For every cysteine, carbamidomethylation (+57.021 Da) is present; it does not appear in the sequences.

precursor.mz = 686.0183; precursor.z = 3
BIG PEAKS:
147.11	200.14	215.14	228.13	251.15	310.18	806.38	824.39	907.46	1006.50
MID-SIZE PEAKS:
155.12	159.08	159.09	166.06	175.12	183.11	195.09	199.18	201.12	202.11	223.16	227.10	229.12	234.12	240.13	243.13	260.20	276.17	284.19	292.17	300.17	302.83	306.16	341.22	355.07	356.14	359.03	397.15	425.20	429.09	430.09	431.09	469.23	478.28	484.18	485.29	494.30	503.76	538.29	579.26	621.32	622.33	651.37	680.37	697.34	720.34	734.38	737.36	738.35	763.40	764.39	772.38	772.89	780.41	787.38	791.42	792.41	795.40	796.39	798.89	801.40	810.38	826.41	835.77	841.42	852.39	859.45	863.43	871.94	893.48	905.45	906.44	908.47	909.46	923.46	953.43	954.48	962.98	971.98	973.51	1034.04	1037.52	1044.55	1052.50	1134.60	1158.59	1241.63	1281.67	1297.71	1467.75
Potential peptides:
  IEASQTEFEKNVWSFLK - high, 99%
Mods: none; Chemical formula: C95H142N22O29; Calculated monoisotopic mass: 2055.0313 Da; Precursor mass error: +0.9 ppm; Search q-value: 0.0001; Source protein: Protein transport protein Sec31A (Sec31a, Q3UPL0); Taxon: Mus musculus
What each peak is: {"215.14": "a2", "147.11": "y1", "907.46": "y15(2+)", "243.13": "b2", "159.09": "immonium W", "906.44": "b8", "971.98": "y16(2+)", "764.39": "y12(2+)", "680.37": "y5", "871.94": "y14(2+)", "962.98": "y16-18(2+)", "494.30": "y4", "260.20": "y2", "893.48": "y7", "772.89": "b13-18(2+)", "863.43": "y14-17(2+)", "1297.71": "y10"}
Likely co-fragmented peptide: NIIHGSDSVESAEKEIHLWFKPEELIDYK (5+), giving b2 228.13, y2 310.18, b3 341.22, y3 425.20, b4 478.28, y4 538.29, b6 622.33, y5 651.37, b7 737.36, y6 780.41, b8 824.39, b9 923.46, y8 1006.50, b10 1052.50, y9 1134.60, y10 1281.67, y11 1467.75

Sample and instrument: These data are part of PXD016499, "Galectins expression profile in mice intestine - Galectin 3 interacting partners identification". The sample was sourced from Mus musculus. The study asks whether glycolipid- and galectin-driven (GL-Lect) endocytosis operates in mouse intestinal enterocytes. Galectins in jejunum enterocyte lysates were enriched with lactose beads and identified by MS. His-tagged galectin-3 bound to jejunum (versus PBS alone) was pulled down with Ni-NTA to identify its binding partners. Recorded for this sample: strain: C57BL/6; material: jejunum enterocytes. Protein cleavage by trypsin. Fragmentation by HCD.